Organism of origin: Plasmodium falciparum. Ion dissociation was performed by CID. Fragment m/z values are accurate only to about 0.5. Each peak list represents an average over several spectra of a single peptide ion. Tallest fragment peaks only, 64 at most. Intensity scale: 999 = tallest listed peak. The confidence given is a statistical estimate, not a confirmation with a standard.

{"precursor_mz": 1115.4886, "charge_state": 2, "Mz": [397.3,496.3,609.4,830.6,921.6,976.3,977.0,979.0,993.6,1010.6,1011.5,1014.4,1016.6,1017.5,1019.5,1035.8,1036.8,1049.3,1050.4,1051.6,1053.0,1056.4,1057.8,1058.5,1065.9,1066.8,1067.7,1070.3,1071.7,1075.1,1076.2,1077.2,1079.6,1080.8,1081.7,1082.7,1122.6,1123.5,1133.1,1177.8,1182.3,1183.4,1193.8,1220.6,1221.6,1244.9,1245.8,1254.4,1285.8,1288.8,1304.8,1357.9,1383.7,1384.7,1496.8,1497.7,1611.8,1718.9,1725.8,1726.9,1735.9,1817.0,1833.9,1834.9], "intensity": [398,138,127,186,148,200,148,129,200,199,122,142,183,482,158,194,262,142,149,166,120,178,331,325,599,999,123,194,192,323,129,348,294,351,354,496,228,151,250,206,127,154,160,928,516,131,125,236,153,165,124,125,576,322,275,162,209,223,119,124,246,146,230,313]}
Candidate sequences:
1) NYINNDLYSNS(+79.97)NELVYSK, probability 98%
Modified residues: phosphorylation on S11
Share of listed intensity explained: 50%
Bond coverage: 11 of 17
Residues whose order the peaks leave open: I3-N4, S9-N10, S11-E13, Y16-K18
Annotation: 397.3 is y3+, 496.3 is y4+, 609.4 is y5+, 830.6 is b7-NH3+, 921.6 is y8-H3PO4+, 977.0 is y16++, 993.6 is b8-NH3+, 1010.6 is b8+, 1011.5 is b8+ iso1, 1019.5 is y8+, 1058.5 is y17++, 1066.8 is p-H3PO4++, 1079.6 is b9-H2O+, 1122.6 is y10-H3PO4+, 1123.5 is y10-H3PO4+ iso1, 1220.6 is y10+, 1221.6 is y10+ iso1, 1285.8 is y11-H3PO4+, 1383.7 is y11+, 1384.7 is y11+ iso1, 1496.8 is y12+, 1497.7 is y12+ iso1, 1611.8 is y13+, 1725.8 is y14+, 1726.9 is y14+ iso1, 1735.9 is b15-H3PO4+, 1833.9 is b15+, 1834.9 is b15+ iso1